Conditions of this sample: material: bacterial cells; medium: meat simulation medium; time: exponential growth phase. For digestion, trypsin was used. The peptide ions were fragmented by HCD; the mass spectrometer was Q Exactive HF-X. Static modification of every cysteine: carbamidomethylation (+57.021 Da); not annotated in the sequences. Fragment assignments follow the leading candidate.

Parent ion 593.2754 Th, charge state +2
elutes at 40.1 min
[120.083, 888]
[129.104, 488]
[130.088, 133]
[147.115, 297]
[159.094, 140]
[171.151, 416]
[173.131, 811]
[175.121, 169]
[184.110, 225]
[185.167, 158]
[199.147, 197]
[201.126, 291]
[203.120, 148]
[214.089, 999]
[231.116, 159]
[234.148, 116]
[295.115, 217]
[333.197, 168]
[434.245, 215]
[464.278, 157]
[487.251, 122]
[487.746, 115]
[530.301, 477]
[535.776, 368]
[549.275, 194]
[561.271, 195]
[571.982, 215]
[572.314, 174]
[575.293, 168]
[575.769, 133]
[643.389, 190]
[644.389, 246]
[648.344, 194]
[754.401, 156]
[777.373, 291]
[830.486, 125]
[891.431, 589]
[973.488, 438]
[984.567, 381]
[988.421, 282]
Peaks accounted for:
imm(F)	120.08
y_1-H2O	129.10
y_1-NH3	130.09
y_1	147.12
imm(W)	159.09
b_2-CH4SO	231.12
b_2	295.12
y_2	333.20
y_3	434.25
y_4	549.28
p-CH4SO++	561.27
y_5	648.34
y_7	891.43
Assignment: FM[Oxidation]NEVDTWK
How sure: firm
Elemental formula: C53H76N12O17S | Calculated monoisotopic mass: 1184.5172 Da | Share of listed intensity explained: 34% | Backbone bonds with an ion: 6 of 8 | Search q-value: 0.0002 | Observed mass: 1184.536 Da | Residues whose order the peaks leave open: F1-M2, N3-E4